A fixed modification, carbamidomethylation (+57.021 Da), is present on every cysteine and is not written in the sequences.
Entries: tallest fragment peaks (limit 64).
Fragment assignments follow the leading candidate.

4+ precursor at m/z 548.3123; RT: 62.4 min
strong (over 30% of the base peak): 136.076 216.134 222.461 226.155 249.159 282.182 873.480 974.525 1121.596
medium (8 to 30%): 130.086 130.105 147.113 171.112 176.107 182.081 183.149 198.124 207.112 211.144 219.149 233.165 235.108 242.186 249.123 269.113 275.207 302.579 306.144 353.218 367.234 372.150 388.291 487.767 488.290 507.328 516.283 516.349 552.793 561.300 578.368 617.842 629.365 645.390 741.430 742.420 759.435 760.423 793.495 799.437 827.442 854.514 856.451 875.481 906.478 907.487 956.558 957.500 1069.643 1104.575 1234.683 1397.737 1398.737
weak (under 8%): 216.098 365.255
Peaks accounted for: y1-17 130.086; immonium Y 136.076; y1 147.113; internal PL-28 183.149; b2-18 198.124; internal AY-28 207.112; internal PL 211.144; internal TN 216.098; b2 216.134; internal KP 226.155; internal AY 235.108; internal LK 242.186; internal FT 249.123; y2 275.207; internal PLA 282.182; internal AAY 306.144; b7-17^2 353.218; internal NEQ 372.150; y3 388.291; y8^2 487.767; internal PKPLA 507.328; internal PLAAY 516.283; y4 516.349; y9-17^2 552.793; y9^2 561.300; internal PKPLAA 578.368; y10^2 617.842; internal PLAAYL 629.365; y5 645.390; y6-18 741.430; y6 759.435; b8 793.495; y7-17 856.451; y7 873.480; y15^2 875.481; b9 956.558; y8-17 957.500; y8 974.525; b10 1069.643; y9-17 1104.575; y9 1121.596; y10 1234.683; y11 1397.737; y11 M+1 1398.737
First choice: SKPKPLAAYLFTNNEQLKK
Est. probability: 99%
Error: -0.3 ppm; Explained intensity: 78%; Cleavages seen: 13 of 18; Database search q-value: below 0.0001; From protein: Aldehyde dehydrogenase (KK1_040355, A0A151R7B9); Location: 427-445; Order taken from the database: S1-K2, P3-K4, P5-A8

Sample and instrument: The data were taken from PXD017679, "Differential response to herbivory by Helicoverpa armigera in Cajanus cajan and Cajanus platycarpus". Organism: Cajanus cajan. Sample conditions: material: leaf. Digested with trypsin. Run on Q Exactive HF.